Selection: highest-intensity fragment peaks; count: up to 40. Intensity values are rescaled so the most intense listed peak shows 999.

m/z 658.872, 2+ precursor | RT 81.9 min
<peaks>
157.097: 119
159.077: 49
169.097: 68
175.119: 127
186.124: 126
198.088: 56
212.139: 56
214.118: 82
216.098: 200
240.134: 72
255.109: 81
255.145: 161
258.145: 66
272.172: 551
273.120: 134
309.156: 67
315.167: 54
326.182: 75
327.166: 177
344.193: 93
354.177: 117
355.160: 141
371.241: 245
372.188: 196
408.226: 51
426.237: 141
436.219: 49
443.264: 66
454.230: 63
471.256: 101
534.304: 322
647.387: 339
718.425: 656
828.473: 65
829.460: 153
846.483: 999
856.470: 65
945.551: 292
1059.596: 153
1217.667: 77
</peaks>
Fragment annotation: {"175.119": "y(1)", "272.172": "y(2)", "371.241": "y(3)", "534.304": "y(4)", "647.387": "y(5)", "718.425": "y(6)", "846.483": "y(7)", "945.551": "y(8)", "1059.596": "y(9)", "1217.667": "y(11)", "157.097": "b(2)", "258.145": "b(3)", "372.188": "b(4)", "471.256": "b(5)", "255.145": "y(2)-17", "829.460": "y(7)-17", "240.134": "b(3)-18", "354.177": "b(4)-18", "355.160": "b(4)-17", "454.230": "b(5)-17", "344.193": "a(4)", "443.264": "a(5)", "159.077": "int GT", "186.124": "int NV-28", "198.088": "int TN-18", "214.118": "int NV", "216.098": "int TN", "255.109": "int GTN-18", "273.120": "int GTN", "315.167": "int TNV"}
Likeliest peptide: VGTNVQALYVPR (confident, 99%)
Chemical formula: C59H97N17O17 | Intensity explained: 88% | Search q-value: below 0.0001 | Measured neutral mass: 1315.729 Da | Order not fixed by the main ion series: none

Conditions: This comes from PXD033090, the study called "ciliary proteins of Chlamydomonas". Taxonomy: Chlamydomonas reinhardtii. The proteins had been digested by trypsin. Instrument: Q Exactive HF (fragmentation by HCD).